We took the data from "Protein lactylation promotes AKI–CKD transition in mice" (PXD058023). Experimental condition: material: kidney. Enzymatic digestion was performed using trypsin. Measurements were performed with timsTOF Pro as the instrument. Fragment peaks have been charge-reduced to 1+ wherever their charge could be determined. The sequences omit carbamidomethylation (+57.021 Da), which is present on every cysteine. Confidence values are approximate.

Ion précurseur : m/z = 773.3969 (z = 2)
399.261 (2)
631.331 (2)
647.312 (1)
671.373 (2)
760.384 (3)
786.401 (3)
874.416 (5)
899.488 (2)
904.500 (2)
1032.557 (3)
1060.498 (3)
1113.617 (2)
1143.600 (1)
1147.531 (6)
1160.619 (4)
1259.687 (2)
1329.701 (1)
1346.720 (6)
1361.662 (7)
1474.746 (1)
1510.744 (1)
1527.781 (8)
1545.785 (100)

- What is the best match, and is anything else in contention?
  ALK[+86.0368]SWNETFHAR (90%)

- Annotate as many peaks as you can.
  y5 = 631.331, y7 +NE = 874.416, y8 +W = 1060.498, y9 +S = 1147.531, y10 +K[+86.0368] = 1361.662, y11 +L = 1474.746, b3 +ALK[+86.0368] = 399.261, prec = 1545.785

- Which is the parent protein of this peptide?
  ATP synthase peripheral stalk subunit d, mitochondrial (Atp5pd, Q9DCX2), residues 30 to 41.

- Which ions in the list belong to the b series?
  b3.

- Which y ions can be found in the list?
  y5, y7, y8, y9, y10 and y11.

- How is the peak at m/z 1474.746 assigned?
  It is y11 at m/z 1474.746: the last 11 residues (LKSWNETFHAR), charge 1+.